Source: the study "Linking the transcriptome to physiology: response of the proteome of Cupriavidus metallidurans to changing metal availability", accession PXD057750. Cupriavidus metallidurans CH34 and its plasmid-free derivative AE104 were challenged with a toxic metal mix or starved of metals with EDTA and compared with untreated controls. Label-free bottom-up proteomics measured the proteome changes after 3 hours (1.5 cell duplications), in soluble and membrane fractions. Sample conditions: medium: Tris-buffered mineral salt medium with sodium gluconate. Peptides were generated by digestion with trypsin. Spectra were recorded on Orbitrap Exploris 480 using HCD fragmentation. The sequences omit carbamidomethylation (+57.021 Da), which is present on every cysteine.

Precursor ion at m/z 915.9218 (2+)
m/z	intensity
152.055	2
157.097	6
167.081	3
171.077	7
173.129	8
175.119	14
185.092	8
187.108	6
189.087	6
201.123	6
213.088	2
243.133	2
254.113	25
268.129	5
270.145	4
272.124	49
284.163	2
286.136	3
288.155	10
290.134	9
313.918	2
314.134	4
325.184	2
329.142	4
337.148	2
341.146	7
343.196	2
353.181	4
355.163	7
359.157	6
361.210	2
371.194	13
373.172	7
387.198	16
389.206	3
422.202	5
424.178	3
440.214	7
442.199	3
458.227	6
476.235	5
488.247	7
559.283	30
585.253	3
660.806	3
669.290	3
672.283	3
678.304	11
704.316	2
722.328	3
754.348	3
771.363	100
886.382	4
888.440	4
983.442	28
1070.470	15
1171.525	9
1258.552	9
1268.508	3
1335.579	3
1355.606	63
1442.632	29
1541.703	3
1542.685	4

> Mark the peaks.
157.097: int SP-CO | 167.081: int SP-H2O | 171.077: b(2)-H2O | 173.129: int TV-CO | 175.119: y(1) | 185.092: int SP | 187.108: int VS | 189.087: b(2) | 201.123: int TV | 213.088: int PD | 270.145: int ATP | 272.124: b(3)-H2O | 284.163: int VSP | 288.155: int TVS | 290.134: b(3) | 314.134: int TPD | 361.210: a(4) | 371.194: b(4)-H2O | 373.172: int SPST | 387.198: y(3) | 389.206: b(4) | 458.227: b(5)-H2O | 476.235: b(5) | 488.247: y(4) | 559.283: y(5) | 585.253: int PSTSPD | 678.304: y(13)++ | 771.363: y(7) | 886.382: y(8) | 983.442: y(9) | 1070.470: y(10) | 1171.525: y(11) | 1258.552: y(12) | 1355.606: y(13) | 1442.632: y(14) | 1541.703: b(16)

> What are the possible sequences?
STTVSPSTSPDPDATPDR
Chance of being right: 99%

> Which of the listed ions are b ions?
b2, b3, b4, b5 and b16.

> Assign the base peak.
You are looking at y(7) at m/z 771.363, which corresponds to the last 7 residues (PDATPDR), charge 1+.

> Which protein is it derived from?
Bifunctional NAD(P)H-hydrate repair enzyme (nnrD, Q1LM69), residues 2 to 19.

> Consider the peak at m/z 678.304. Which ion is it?
m/z 678.304: y(13)++, the last 13 residues (PSTSPDPDATPDR), charge 2+.